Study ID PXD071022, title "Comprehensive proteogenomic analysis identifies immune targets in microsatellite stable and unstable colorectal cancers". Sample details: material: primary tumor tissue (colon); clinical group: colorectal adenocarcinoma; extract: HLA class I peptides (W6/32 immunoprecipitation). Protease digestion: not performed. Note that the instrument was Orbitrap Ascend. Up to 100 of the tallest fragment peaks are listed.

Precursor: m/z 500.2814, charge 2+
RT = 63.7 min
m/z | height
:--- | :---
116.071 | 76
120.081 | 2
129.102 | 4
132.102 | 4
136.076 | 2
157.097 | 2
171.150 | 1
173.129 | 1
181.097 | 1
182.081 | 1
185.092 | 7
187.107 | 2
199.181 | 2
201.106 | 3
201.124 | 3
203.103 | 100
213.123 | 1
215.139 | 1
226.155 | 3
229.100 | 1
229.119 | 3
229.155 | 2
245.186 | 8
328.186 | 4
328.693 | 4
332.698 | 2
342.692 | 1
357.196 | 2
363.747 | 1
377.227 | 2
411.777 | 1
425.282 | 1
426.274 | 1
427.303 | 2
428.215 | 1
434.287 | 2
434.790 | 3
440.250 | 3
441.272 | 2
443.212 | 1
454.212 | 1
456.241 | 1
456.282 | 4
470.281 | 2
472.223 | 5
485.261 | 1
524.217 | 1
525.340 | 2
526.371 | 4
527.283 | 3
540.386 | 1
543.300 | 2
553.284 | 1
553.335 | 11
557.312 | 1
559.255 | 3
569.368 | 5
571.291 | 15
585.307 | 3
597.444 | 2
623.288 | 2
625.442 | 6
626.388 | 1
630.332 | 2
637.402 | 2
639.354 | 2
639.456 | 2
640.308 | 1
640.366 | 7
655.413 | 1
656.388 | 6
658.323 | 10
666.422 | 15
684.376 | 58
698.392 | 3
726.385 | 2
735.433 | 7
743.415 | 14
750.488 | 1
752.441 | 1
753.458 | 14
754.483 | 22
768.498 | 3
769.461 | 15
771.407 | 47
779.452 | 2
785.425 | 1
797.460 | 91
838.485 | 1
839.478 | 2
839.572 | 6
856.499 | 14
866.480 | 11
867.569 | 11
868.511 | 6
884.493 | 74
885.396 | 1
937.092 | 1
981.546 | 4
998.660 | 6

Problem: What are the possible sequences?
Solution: MPKDVIISP - firm

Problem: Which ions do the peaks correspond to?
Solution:
y1	116.071
internal IS-28	173.129
y2-18	185.092
a2	201.106
internal IS	201.124
y2	203.103
internal PK	226.155
b2	229.100
internal DVI	328.186
b6(2+)	342.692
b3	357.196
y7-18(2+)	377.227
internal PKDV	440.250
internal DVII	441.272
b4-18	454.212
internal KDVI	456.282
b4	472.223
a5	543.300
b5-18	553.284
internal PKDVI	553.335
b5	571.291
internal PKDVII	666.422
b6	684.376
y7-18	753.458
a7	769.461
b7-18	779.452
b7	797.460
a8	856.499
b8-18	866.480
y8	868.511
b8	884.493

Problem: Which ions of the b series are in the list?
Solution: b2, b3, b4, b5, b6, b7 and b8.

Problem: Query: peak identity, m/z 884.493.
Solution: At m/z 884.493 the ion is b8, which denotes the first 8 residues (MPKDVIIS), charge 1+.

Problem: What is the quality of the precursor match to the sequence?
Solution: Against the calculated m/z of 500.2808, the error is +1.2 ppm.